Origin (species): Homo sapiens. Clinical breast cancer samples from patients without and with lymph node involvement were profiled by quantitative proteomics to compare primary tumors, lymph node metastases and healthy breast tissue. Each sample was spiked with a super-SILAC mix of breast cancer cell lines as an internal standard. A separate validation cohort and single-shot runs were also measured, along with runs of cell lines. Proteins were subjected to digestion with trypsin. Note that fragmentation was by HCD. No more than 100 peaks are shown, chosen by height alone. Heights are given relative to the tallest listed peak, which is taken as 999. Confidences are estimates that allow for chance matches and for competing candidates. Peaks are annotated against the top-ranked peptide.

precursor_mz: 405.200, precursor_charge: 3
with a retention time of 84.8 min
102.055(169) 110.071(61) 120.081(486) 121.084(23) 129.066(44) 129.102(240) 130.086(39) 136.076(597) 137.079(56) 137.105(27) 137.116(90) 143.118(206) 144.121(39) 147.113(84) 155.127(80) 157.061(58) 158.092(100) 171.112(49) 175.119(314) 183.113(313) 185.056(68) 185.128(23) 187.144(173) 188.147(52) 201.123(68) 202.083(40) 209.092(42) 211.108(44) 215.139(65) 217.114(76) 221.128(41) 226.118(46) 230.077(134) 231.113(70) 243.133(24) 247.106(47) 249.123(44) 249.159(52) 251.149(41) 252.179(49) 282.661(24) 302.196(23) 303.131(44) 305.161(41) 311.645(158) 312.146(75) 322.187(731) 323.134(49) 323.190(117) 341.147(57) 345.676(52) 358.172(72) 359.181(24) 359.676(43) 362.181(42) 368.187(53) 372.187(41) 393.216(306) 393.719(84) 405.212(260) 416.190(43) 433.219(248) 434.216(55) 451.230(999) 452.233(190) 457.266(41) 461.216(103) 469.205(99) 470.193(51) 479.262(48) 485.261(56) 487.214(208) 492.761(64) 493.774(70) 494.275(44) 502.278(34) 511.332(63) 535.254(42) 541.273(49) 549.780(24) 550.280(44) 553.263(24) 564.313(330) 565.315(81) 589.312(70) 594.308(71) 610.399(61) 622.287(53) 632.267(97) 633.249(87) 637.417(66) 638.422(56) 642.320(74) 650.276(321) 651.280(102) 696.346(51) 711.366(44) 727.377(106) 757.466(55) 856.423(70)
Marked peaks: y1 = 175.119; y2 = 322.187; y3 = 451.230; y3^2+ = 226.118; y4 = 564.313; y4^2+ = 282.661; y5 = 727.377; y6 = 856.423; y7^2+ = 492.761; y8^2+ = 549.780; b2 = 230.077; b3 = 358.172; b4 = 487.214; b5 = 650.276; y1-NH3 = 158.092; y2-NH3 = 305.161; y3-H2O = 433.219; y3-H2O^2+ = 217.114; y8-NH3^2+ = 541.273; b3-NH3 = 341.147; b4-H2O = 469.205; b4-NH3 = 470.193; b5-H2O = 632.267; b5-NH3 = 633.249; a2 = 202.083; a5 = 622.287; LE-CO internal = 215.139; LE internal = 243.133; NKE internal = 372.187; NKEY internal = 535.254; YLEF internal = 553.263; imm(E) = 102.055; imm(F) = 120.081; imm(Y) = 136.076; imm(F) isotope = 121.084; imm(Y) isotope = 137.079; y2 isotope = 323.190; y3 isotope = 452.233; y4 isotope = 565.315; b5 isotope = 651.280
Top hit: N[Deamidated]NKEYLEFR
Confidence: likely, 65%
Also possible: NN[Deamidated]KEYLEFR [unlikely, 35%]
Too few site-determining ions to place the modification firmly.
Neutral mass: 1212.578 Da